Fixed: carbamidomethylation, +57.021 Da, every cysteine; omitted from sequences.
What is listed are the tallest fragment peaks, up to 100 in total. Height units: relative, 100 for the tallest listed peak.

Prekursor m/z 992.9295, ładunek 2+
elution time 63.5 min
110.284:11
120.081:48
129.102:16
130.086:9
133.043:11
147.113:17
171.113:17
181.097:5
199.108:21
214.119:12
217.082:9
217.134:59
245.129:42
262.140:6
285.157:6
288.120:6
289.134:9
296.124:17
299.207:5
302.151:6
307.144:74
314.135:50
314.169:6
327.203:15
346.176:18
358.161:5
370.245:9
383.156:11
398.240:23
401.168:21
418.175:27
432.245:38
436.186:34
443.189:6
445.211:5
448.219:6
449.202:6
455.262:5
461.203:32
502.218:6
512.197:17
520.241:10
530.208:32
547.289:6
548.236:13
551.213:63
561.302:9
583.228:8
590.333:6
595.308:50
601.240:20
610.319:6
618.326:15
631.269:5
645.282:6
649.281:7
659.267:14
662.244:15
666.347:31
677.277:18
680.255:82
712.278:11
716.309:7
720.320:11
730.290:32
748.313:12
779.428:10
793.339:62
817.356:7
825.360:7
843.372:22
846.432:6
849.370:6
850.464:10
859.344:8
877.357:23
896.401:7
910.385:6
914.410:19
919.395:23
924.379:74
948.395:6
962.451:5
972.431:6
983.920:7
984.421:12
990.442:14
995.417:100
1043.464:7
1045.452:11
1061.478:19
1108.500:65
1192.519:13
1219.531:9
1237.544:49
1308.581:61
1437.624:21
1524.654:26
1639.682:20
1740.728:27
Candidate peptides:
1) FPTDSEAELAMIEDECK: 99%
Modifications: only the fixed ones | Molecular formula: C83H129N19O33S2 | Calculated mass: 1983.8442 Da | Mass error: +0.1 ppm | Precursor neutral mass: 1983.844 Da
Fragment assignments:
y1: 147.113
y2: 307.144
y3: 436.186
y4: 551.213
y5: 680.255
y6: 793.339
y7: 924.379
y8: 995.417
y9: 1108.500
y10: 1237.544
y11: 1308.581
y12: 1437.624
y13: 1524.654
y14: 1639.682
y15: 1740.728
y16++: 919.395
b2: 245.129
b3: 346.176
b4: 461.203
b5: 548.236
b6: 677.277
b7: 748.313
b8: 877.357
b9: 990.442
b10: 1061.478
b11: 1192.519
y1-H2O: 129.102
y1-NH3: 130.086
y2-H2O: 289.134
y3-H2O: 418.175
y5-H2O: 662.244
y10-H2O: 1219.531
y16-H2O++: 910.385
b4-H2O: 443.189
b6-H2O: 659.267
b8-H2O: 859.344
b9-H2O: 972.431
b10-H2O: 1043.464
a2: 217.134
a5: 520.241
a6: 649.281
a7: 720.320
a9: 962.451
p-H2O++: 983.920
p-NH3++: 984.421
int PT-CO: 171.113
int PT-H2O: 181.097
int PT: 199.108
int TD: 217.082
int SEA: 288.120
int PTD-H2O: 296.124
int PTD: 314.135
int AEL: 314.169
int IED: 358.161
int PTDS: 401.168
int ELAM: 445.211
int PTDSE: 530.208
imm F: 120.081
imm C(cam): 133.043

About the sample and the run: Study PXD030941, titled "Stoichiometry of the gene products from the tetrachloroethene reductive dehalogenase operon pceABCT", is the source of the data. Sample: Dehalobacter restrictus. The proteins underwent trypsin digestion. MS instrument: Orbitrap Exploris 480 | fragmentation: HCD.